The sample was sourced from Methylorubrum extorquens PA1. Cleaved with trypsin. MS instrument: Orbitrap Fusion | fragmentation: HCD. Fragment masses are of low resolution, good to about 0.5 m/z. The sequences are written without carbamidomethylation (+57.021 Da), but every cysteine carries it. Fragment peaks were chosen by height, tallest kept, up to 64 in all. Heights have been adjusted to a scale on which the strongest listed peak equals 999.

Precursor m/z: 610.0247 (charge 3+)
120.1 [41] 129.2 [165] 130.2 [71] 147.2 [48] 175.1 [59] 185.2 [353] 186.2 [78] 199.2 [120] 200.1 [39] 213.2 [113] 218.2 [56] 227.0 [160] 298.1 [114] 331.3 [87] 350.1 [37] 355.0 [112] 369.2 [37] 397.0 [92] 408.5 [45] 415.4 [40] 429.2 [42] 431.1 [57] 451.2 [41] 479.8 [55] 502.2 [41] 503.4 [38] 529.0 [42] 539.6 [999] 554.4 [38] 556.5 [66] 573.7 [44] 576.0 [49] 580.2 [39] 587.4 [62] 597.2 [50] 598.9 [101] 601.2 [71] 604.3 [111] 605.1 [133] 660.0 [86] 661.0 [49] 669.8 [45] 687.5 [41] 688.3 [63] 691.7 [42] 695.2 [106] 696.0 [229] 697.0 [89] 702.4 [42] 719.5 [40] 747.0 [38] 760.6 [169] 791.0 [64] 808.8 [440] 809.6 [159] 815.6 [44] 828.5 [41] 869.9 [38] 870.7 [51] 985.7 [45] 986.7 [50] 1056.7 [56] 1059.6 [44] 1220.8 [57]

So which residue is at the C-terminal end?
Lysine, K.

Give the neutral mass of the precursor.
(m/z − 1.00728) × 3 = 1827.052 Da.

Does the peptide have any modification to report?
No modification to report.

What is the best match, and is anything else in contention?
IVPEAVYAGIKDQIIAK
Estimated probability: 0.99

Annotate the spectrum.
[(129.2, "y1-H2O+"), (147.2, "y1+"), (185.2, "a2+"), (213.2, "b2+"), (218.2, "y2+"), (331.3, "y3+"), (529.0, "y10++"), (539.6, "y15+++"), (554.4, "y5-H2O+"), (604.3, "parent-H2O+++"), (660.0, "y12++"), (687.5, "y6+"), (695.2, "y13++"), (808.8, "y15++"), (815.6, "y7+"), (985.7, "y9+"), (1056.7, "y10+")]

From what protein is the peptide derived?
Helix-hairpin-helix domain-containing protein (KEC54_14150, A0A1P8QU88), residues 103 to 119 (other genes whose proteins hold it: 1).